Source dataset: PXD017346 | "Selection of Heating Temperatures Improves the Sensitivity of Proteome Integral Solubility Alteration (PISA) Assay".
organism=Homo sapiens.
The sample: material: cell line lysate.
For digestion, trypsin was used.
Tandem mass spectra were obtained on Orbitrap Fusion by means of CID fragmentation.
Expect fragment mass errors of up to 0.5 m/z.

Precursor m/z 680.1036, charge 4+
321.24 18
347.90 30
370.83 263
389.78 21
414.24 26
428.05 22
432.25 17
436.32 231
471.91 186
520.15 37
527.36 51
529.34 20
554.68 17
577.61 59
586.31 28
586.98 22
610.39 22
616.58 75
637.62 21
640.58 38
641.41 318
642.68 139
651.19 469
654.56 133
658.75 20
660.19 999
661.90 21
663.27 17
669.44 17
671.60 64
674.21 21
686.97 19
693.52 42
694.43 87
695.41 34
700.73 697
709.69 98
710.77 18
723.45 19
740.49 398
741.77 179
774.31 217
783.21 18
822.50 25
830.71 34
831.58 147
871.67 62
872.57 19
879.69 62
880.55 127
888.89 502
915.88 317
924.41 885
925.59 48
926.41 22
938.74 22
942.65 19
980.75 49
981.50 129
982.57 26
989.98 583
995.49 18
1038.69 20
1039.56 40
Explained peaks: y6 694.43 | y9 981.50 | y12^2+ 651.19 | y16^2+ 888.89 | y17^2+ 924.41 | y18^3+ 660.19 | b2 414.24 | b3 527.36 | b4 641.41 | b5 740.49 | b5^2+ 370.83 | b6 871.67 | b6^2+ 436.32 | b7^2+ 471.91 | b11^2+ 709.69 | y13^2+ or b11-H2O^2+ 700.73 | y14^2+ or b12-H2O^2+ 774.31 | y6 M+1 695.41 | b6 M+1 872.57 | y9 M+1 982.57
First choice: [+229.1629]-LALNVMADNFVFDGSSLPADVHR (0.99)
Modified residues: a TMT 6/10/11-plex tag on the N-terminus; Formula: C118[13C]4H190N31[15N]O36S; Monoisotopic mass: 2716.3846 Da; Precursor error: +0.3 ppm; Backbone bonds with an ion: 9 of 22; Source protein: Lipid scramblase CLPTM1L (CLPTM1L, Q96KA5); Species: Homo sapiens; Neutral mass: 2716.385 Da; Residues the ladder does not order: L1-A2, D8-V11, F12-G14, S15-L17, P18-R23